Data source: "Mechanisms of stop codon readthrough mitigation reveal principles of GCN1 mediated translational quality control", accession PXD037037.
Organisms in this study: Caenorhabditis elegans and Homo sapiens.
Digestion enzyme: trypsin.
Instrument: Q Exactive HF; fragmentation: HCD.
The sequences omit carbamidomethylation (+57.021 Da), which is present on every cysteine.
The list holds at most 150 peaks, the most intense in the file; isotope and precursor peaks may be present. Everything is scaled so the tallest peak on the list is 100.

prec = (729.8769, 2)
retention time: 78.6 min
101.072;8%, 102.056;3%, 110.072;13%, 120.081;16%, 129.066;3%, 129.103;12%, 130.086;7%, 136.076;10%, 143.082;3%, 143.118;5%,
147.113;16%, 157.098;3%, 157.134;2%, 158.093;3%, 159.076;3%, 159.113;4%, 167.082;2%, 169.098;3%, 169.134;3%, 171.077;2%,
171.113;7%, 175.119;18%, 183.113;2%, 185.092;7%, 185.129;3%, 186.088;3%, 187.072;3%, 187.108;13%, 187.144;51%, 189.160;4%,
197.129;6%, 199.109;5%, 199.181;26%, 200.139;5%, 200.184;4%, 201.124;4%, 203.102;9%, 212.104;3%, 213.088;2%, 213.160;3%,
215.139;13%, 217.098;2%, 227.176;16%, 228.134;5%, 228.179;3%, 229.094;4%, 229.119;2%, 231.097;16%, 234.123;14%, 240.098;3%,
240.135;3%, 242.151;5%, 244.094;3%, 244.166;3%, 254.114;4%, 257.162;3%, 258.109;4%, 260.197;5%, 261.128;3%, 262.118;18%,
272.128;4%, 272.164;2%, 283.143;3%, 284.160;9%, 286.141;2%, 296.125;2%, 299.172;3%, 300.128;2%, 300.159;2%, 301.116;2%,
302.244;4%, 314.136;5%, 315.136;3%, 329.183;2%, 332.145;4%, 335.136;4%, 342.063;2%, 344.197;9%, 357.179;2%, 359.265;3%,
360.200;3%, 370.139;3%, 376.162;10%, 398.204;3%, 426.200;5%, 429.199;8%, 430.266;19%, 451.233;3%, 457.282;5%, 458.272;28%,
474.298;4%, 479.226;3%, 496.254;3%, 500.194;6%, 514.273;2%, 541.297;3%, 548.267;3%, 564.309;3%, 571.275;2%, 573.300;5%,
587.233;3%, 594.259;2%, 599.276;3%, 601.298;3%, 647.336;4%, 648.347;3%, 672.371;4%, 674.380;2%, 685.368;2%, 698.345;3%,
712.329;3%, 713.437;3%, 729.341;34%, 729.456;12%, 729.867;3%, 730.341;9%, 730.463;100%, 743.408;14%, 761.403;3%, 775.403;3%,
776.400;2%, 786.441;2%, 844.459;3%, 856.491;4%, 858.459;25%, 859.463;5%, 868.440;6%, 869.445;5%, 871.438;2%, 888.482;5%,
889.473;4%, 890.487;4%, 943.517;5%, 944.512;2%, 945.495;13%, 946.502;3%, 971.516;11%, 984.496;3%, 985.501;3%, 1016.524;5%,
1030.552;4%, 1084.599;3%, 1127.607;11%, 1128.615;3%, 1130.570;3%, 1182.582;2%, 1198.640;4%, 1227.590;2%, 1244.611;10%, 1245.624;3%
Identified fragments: 458.272 (y4); 175.119 (y1); 231.097 (b2); 743.408 (y7); 1127.607 (y11); 203.102 (a2); 284.160 (int PVS); 344.197 (y3-NH3); 429.199 (b4); 868.440 (b9-H2O); 869.445 (b9-H2O M+1); 943.517 (y9); 314.136 (b3-H2O); 573.300 (y5); 1030.552 (y10); 856.491 (y8); 672.371 (y6); 332.145 (b3); 564.309 (y11++); 158.093 (y1-NH3); 102.056 (Imm-E); 1128.615 (y11 M+1); 286.141 (int TPS); 213.088 (b2-H2O)
Leading candidate: TETPSSIAVDPVSR (prob. 99%)
Mods: none
Formula: C61H103N17O24
Calculated monoisotopic mass: 1457.7362 Da
Explained intensity: 18%
Bonds covered: 10 of 13
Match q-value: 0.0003
Protein's organism: Caenorhabditis elegans